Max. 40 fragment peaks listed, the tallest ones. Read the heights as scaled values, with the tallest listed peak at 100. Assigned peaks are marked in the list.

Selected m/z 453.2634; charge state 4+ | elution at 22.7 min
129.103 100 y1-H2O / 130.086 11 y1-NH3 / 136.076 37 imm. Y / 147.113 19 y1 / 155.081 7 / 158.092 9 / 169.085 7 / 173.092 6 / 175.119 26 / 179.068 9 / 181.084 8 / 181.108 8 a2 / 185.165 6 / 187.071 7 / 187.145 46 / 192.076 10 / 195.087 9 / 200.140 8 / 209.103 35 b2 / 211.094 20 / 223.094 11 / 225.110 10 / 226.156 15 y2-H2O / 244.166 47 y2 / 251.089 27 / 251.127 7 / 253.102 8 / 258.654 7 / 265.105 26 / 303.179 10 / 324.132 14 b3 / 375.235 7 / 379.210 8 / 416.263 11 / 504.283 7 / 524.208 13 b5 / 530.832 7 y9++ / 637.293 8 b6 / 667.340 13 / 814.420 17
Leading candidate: AHDAELIKKVNAYLPK, probability 90%
Formula: C83H136N22O23; Calculated mass: 1809.0149 Da; Mass error: +5.3 ppm; Explained intensity: 47%; Backbone bonds with an ion: 7 of 15; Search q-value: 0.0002; Source protein: Isocitrate dehydrogenase [NADP] (idh, A0A0K2G8E9); Residues: 494-509; Taxon: Nitrospira moscoviensis; Order not fixed by the main ion series: A1-H2, A4-E5, K8-L14

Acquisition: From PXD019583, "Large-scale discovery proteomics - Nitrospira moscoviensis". Source organism: Nitrospira moscoviensis. Digested with trypsin. Analysis was carried out on Q Exactive.